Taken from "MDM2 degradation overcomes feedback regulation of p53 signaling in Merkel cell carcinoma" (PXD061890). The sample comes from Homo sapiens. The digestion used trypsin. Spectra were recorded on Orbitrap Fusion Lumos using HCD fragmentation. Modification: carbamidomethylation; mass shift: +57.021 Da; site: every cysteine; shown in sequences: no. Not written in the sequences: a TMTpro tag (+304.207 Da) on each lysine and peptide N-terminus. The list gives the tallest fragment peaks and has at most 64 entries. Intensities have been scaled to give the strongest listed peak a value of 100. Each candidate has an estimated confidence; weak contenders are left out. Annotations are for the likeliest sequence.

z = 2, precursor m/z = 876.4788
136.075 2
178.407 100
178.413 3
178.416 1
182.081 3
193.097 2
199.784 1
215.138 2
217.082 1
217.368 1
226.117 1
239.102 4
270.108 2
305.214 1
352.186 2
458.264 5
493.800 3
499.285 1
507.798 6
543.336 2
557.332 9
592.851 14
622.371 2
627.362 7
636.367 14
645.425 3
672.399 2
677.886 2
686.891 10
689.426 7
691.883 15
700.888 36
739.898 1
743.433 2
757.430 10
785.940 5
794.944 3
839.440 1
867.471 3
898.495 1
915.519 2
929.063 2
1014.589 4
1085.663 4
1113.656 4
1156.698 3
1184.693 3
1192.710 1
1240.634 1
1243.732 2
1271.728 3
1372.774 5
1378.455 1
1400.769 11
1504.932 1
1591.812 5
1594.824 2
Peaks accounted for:
182.081 → y1 +Y
239.102 → y2 +G
352.186 → y3 +L
689.426 → b3 +LRD
915.519 → b5 +PE
1014.589 → b6 +V
507.798 → b6^2
1113.656 → b7 +V
557.332 → b7^2
1184.693 → b8 +A
592.851 → b8^2
1271.728 → b9 +S
636.367 → b9^2
1400.769 → b10 +E
700.888 → b10^2
757.430 → b11^2 +L
785.940 → b12^2 +G
672.399 → b3-NH3
898.495 → b5-NH3
499.285 → b6-NH3^2
627.362 → b9-H2O^2
691.883 → b10-H2O^2
1085.663 → a7
1156.698 → a8
1243.732 → a9
1372.774 → a10
867.471 → prec-H2O^2
217.082 → int SE
136.075 → Imm-Y
305.214 → tag ion
Top candidate: LRDPEVVASELGY
Chance of being right: 99%
Modifications: only the fixed ones
Formula: C72[13C]7H127N17[15N]2O25
Calculated mass: 1750.9426 Da
Error: +0.3 ppm
Backbone bonds with an ion: 9 of 12
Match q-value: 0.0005
Taxon: Homo sapiens
Measured neutral mass: 1750.943 Da
Peptide ends: one end was not made by the enzyme
Residues whose order the peaks leave open: L1-D3, P4-E5